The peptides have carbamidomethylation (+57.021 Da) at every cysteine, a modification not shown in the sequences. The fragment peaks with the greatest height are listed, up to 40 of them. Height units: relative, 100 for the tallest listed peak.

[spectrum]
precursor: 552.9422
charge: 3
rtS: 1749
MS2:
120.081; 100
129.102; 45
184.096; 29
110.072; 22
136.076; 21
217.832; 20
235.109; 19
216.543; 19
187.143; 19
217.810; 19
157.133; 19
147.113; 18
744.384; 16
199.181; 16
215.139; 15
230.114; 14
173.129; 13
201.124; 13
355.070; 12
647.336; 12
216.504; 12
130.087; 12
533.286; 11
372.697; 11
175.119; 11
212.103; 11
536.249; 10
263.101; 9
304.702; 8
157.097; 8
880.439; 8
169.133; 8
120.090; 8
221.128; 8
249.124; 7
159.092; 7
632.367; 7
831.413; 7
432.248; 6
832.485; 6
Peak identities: 120.081 -> F immonium; 129.102 -> y1-H2O+; 130.087 -> y1-NH3+; 147.113 -> y1+; 187.143 -> a2+; 215.139 -> b2+; 372.697 -> y6++; 432.248 -> y3+; 533.286 -> y4+; 647.336 -> y5+; 744.384 -> y6+; 831.413 -> y7+
Best match: LTFDTTFSPNTGK(succ)K [very strong]
Mods: succinylation on K13 | Chemical formula: C74H113N17O26 | Error: +0.3 ppm | Bond coverage: 7 of 13 | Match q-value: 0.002 | Protein: Non-selective voltage-gated ion channel VDAC2 (Vdac2, Q60930) | Species: Mus musculus | Measured neutral mass: 1655.805 Da | Stretches of unproven order: L1-T2, F3-F7, G12-K13

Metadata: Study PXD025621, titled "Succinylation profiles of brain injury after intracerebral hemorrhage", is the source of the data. Source organism: Mus musculus. The study asks how lysine succinylation of brain proteins changes after intracerebral hemorrhage in mice. Hemorrhage was induced by collagenase injection into the left striatum, with saline-injected sham controls. Brain tissue was taken 3 days later for label-free quantitative succinylproteomics, with three biological replicates per group. Sample details: strain: C57BL/6; material: brain tissue; treatment: sham (saline injection); time: 3 days after surgery; extract: succinyllysine-enriched peptides. Enzymatic digestion was performed using trypsin. The instrument in this experiment was Q Exactive HF; ions were fragmented by HCD.